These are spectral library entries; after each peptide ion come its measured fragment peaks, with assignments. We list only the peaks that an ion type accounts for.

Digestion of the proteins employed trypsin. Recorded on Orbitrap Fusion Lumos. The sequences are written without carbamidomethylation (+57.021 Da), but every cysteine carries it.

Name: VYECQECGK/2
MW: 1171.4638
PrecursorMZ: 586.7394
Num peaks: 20
101.070 6 Imm-Q
129.102 8 y1-H2O
136.075 89 Imm-Y
147.112 7 y1
204.134 11 y2
235.143 94 a2
263.139 29 b2
265.119 10 YE-CO internal
293.114 14 YE internal
364.163 40 y3
475.191 6 y4-H2O
493.206 19 y4
537.199 7 y8²⁺
604.235 9 y5-NH3
621.264 11 y5
764.266 9 y6-NH3
781.291 63 y6
892.331 23 y7-H2O
910.335 100 y7
1073.405 22 y8
Confidence: secure, 99%

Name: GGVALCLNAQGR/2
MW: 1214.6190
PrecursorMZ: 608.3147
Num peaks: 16
133.043 8 Imm-C(cam)
158.092 11 y1-NH3
175.119 10 y1
186.087 16 NA internal
186.124 7 a3
214.118 30 b3
232.140 26 y2
257.160 7 a4
274.119 13 LC internal
285.155 24 b4
431.237 8 y4
545.278 26 y5
658.361 37 y6
818.392 100 y7
931.476 55 y8
1002.512 32 y9
Confidence: secure, 99%